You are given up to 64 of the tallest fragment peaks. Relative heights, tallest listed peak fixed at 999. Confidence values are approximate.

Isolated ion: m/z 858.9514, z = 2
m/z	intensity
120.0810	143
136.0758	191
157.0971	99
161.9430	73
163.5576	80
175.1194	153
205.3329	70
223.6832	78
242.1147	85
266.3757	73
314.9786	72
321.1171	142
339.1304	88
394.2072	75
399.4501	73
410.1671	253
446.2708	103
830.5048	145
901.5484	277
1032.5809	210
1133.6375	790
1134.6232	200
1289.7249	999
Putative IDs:
1) DGPSAGVTMASALLSLAR (confidence 0.90)
Modified residues: none
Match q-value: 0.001
Neutral mass: 1715.888 Da
Order not shown by the fragments: D1-A5, G6-V7, S11-L14, S15-A17
Interpreted peaks:
157.0971	GV internal
175.1194	y1
242.1147	a3
339.1304	b4-18
410.1671	b5-18
446.2708	y4
830.5048	y8
901.5484	y9
1032.5809	y10
1133.6375	y11
1289.7249	y13

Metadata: Protease used: trypsin. These spectra were measured on Orbitrap Fusion. Multiply charged fragments may be listed at their singly charged m/z, since the data were charge-deconvoluted.